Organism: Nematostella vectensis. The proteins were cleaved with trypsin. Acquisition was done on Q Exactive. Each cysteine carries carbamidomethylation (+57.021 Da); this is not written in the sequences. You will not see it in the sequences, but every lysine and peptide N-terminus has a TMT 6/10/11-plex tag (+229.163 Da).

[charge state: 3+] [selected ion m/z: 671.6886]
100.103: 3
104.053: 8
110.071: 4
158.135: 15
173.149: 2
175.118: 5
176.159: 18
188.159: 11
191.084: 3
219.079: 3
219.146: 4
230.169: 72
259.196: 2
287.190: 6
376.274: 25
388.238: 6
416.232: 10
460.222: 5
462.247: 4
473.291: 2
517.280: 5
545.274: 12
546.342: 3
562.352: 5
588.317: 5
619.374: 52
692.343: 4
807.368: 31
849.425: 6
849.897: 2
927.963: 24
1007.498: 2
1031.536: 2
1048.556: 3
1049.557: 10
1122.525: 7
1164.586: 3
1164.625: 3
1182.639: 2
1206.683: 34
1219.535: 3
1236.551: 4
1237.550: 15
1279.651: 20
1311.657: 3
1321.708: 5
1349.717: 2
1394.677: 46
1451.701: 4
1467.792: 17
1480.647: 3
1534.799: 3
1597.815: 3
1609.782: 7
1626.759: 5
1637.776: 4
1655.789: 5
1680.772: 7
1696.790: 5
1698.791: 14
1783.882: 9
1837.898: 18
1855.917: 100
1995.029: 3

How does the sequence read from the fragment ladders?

The precursor at m/z 671.6886, charge 3+, has a neutral mass of 2012.044 Da.

y ions: C-terminus first, starting mass water plus a proton (19.018):
y1 376.274: +357.256 = K(+229.16)
y2 562.352: +186.078 = W
y3 619.374: +57.022 = G
y5 849.425: +230.051 = a mass that would fit D + D
y6 1206.683: +357.258 = K(+229.16)
y7 1321.708: +115.025 = D
y9 1597.815: +276.107 = a mass that would fit E + F
Intact peptide (MH+) less the final y ion: 415.24 = a mass that would fit W, or A + D, or E + G, after taking off the terminal +229.16

b ions: N-terminus first, starting mass one proton (1.007):
b1 287.190: +286.183 = G with the terminal +229.16
b2 416.232: +129.042 = E
b3 545.274: +129.042 = E
b4 692.343: +147.069 = F
b5 807.368: +115.025 = D
b6 1164.625: +357.257 = K(+229.16)
b7 1279.651: +115.026 = D
b8 1394.677: +115.026 = D
b9 1451.701: +57.024 = G
b10 1637.776: +186.075 = W
From the last b ion to the whole peptide (MH+ - H2O): 357.26 = K(+229.16)

Assigned peptide GEEFDKDDGWK, theoretical mass 2012.046 Da.

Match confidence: very strong, 99%
Fragment matches: 376.274 [y1]; 562.352 [y2]; 619.374 [y3]; 849.425 [y5]; 1206.683 [y6]; 1321.708 [y7]; 1597.815 [y9]; 287.190 [b1]; 416.232 [b2]; 545.274 [b3]; 692.343 [b4]; 807.368 [b5]; 1164.625 [b6]; 1279.651 [b7]; 1394.677 [b8]; 1451.701 [b9]; 1637.776 [b10]; 259.196 [a1]; 388.238 [a2]; 517.280 [a3]; 1609.782 [a10]; 588.317 [DKD internal]; 230.169 [intact tag]